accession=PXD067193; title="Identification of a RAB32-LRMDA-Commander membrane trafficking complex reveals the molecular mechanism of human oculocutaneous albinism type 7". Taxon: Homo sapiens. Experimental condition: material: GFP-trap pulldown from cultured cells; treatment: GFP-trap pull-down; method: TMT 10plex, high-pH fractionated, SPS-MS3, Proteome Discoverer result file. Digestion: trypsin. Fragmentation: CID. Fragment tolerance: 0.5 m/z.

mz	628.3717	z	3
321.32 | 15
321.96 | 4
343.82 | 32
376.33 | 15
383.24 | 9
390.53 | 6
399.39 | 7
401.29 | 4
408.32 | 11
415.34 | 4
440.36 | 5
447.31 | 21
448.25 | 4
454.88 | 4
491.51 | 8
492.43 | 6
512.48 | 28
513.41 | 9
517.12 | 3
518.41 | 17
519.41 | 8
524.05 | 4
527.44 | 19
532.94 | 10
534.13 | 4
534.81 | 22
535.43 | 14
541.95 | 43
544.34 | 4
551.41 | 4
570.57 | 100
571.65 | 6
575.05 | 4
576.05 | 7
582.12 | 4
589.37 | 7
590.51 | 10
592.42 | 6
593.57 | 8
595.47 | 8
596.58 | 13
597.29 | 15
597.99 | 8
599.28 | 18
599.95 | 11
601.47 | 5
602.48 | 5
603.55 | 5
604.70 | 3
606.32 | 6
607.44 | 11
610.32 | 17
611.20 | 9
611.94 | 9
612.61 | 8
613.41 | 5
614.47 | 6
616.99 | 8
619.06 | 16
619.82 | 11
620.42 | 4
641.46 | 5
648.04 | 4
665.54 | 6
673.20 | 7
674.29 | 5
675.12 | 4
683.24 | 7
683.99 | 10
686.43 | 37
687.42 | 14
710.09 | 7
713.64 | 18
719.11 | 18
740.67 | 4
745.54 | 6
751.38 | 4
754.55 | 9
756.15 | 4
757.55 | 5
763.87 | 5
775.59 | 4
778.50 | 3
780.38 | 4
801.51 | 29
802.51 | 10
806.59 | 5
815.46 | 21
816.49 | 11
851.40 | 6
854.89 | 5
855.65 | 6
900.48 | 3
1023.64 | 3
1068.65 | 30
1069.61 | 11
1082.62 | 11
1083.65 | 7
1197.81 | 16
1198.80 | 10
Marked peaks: 376.33 = y(1) +K[+229.1629], 447.31 = y(2) +A, 518.41 = y(3) +A, 589.37 = y(4) +A, 686.43 = y(5) +P, 343.82 = y(5) 2+, 801.51 = y(6) +D, 900.48 = y(7) +V, 1068.65 = y(9) +PA, 534.81 = y(9) 2+, 713.64 = y(10) 2+ +K[+229.1629], 806.59 = y(12) 2+ +SV, 570.57 = y(13) 3+ +P, 815.46 = b(6), 408.32 = b(6) 2+, 1082.62 = b(9) +PAV, 541.95 = b(9) 2+, 1197.81 = b(10) +D, 599.28 = b(10) 2+, 648.04 = b(11) 2+ +P, 719.11 = b(13) 2+ +AA, 532.94 = b(9)-H2O 2+, 590.51 = b(10)-H2O 2+, 448.25 = y(2) M+1, 519.41 = y(3) M+1, 687.42 = y(5) M+1, 802.51 = y(6) M+1, 816.49 = b(6) M+1, 1069.61 = y(9) M+1, 1083.65 = b(9) M+1, 1198.80 = b(10) M+1
Proposed peptides: {"SSPSVK[+229.1629]PAVDPAAAK[+229.1629]": "almost certain, 99%"}
Calculated monoisotopic mass: 1882.0930 Da
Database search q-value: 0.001
Precursor neutral mass: 1882.093 Da